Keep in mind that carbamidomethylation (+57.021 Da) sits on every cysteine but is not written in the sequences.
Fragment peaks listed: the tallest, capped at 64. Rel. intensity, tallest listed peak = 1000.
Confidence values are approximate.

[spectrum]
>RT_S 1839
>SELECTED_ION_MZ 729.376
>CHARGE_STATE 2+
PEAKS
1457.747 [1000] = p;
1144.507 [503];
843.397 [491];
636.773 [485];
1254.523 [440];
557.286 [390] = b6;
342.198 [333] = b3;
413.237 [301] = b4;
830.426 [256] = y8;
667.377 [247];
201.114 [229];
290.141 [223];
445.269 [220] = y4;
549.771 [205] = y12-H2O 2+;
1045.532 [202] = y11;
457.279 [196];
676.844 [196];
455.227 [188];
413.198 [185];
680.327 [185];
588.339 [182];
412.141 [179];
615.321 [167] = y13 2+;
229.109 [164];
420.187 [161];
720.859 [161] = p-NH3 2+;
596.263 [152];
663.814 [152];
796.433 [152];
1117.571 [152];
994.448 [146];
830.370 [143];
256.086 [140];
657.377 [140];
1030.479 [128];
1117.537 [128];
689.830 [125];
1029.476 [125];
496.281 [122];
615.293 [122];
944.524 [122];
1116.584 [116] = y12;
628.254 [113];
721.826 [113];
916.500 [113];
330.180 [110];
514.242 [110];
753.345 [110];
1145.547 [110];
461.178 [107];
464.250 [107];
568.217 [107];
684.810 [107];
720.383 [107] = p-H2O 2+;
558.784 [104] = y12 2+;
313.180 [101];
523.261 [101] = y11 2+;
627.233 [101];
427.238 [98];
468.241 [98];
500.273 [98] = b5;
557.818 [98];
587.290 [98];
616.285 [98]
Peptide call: DLIASGADQAAVQAK
Reliability: 0.99
Formula: C61H104N18O23
Backbone bonds with an ion: 7 of 14
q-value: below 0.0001
Precursor neutral mass: 1456.737 Da
Stretches of unproven order: D1-L2, D8-A11, V12-K15

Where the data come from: Proteolysis: trypsin.